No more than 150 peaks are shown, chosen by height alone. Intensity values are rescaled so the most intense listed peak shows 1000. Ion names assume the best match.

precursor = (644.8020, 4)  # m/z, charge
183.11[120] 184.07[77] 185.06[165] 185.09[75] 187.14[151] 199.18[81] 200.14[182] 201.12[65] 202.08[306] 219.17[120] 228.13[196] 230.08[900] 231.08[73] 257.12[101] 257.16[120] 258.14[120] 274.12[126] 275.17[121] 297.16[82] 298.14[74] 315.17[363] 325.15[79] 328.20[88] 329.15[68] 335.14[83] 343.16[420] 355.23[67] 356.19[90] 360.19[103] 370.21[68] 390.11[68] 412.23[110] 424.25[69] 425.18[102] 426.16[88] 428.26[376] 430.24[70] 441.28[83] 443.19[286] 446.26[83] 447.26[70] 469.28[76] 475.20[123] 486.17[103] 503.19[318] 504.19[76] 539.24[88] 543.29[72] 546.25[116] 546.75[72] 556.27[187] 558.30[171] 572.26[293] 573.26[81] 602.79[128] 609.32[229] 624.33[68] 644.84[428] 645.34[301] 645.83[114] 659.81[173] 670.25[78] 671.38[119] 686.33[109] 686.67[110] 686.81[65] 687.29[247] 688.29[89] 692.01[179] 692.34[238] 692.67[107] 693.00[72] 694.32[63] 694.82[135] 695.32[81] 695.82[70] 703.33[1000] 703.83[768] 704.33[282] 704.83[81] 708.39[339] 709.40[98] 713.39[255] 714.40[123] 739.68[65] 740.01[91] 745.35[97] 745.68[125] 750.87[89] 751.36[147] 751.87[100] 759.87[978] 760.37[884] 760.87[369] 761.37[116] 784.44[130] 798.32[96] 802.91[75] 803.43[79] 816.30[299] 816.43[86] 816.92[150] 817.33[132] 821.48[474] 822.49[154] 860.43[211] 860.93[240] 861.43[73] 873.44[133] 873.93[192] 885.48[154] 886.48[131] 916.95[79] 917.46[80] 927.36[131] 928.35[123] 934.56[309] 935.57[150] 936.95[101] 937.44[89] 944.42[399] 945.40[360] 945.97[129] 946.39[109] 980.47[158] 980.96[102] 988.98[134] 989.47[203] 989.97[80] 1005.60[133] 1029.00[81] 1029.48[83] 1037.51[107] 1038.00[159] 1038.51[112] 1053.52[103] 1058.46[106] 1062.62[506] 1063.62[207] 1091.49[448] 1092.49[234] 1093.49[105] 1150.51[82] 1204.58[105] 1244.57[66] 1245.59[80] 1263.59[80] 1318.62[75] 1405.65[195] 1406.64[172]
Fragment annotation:
* 275.17 = y2
* 412.23 = y3
* 572.26 = y4
* 944.42 = y7
* 1091.49 = y8
* 546.25 = y8 2+
* 1204.58 = y9
* 602.79 = y9 2+
* 1318.62 = y10
* 659.81 = y10 2+
* 1405.65 = y11
* 703.33 = y11 2+
* 759.87 = y12 2+
* 873.44 = y14 2+
* 916.95 = y15 2+
* 988.98 = y17 2+
* 1037.51 = y18 2+
* 692.01 = y18 3+
* 745.35 = y19 3+
* 230.08 = b2
* 343.16 = b3
* 503.19 = b4
* 1058.46 = b10
* 257.16 = y2-H2O
* 258.14 = y2-NH3
* 335.14 = y5-H2O 2+
* 798.32 = y6-H2O
* 694.32 = y11-H2O 2+
* 694.82 = y11-NH3 2+
* 750.87 = y12-H2O 2+
* 751.36 = y12-NH3 2+
* 980.47 = y17-NH3 2+
* 1029.00 = y18-NH3 2+
* 325.15 = b3-H2O
* 486.17 = b4-NH3
* 670.25 = b6-NH3
* 927.36 = b9-H2O
* 202.08 = a2
* 315.17 = a3
* 475.20 = a4
* 183.11 = internal-IS-H2O
* 185.09 = internal-PS
* 200.14 = internal-NI-CO
* 201.12 = internal-IS
* 228.13 = internal-NI
* 274.12 = internal-LC[+57.0215]
* 329.15 = internal-PSGS
* 426.16 = internal-C[+57.0215]HQ
* 443.19 = internal-PSGSN
* 556.27 = internal-PSGSNI
* 231.08 = b2 M+1
* 504.19 = b4 M+1
* 546.75 = y8 2+ M+1
* 573.26 = y4 M+1
* 692.34 = y18 3+ M+1
* 692.67 = y18 3+ M+2
* 693.00 = y18 3+ M+3
* 695.32 = y11-NH3 2+ M+1
* 695.82 = y11-NH3 2+ M+2
* 703.83 = y11 2+ M+1
* 704.33 = y11 2+ M+2
* 745.68 = y19 3+ M+1
* 751.87 = y12-NH3 2+ M+1
* 760.37 = y12 2+ M+1
* 760.87 = y12 2+ M+2
* 761.37 = y12 2+ M+3
* 917.46 = y15 2+ M+1
* 928.35 = b9-H2O M+1
* 980.96 = y17-NH3 2+ M+1
* 989.47 = y17 2+ M+1
* 1038.00 = y18 2+ M+1
* 1038.51 = y18 2+ M+2
* 1092.49 = y8 M+1
* 1093.49 = y8 M+2
* 1406.64 = y11 M+1
Best match: NN[+0.9840]LC[+57.0215]PSGSNIISNLFKEDC[+57.0215]HQK, about even, 50% or N[+0.9840]NLC[+57.0215]PSGSNIISNLFKEDC[+57.0215]HQK, about even, 45%
Taxon: Homo sapiens; Measured neutral mass: 2575.179 Da

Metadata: This sample is of Homo sapiens origin. The sample: material: extracellular vesicles from monocyte-derived macrophages. Cleaved with trypsin. Spectra were acquired by HCD fragmentation.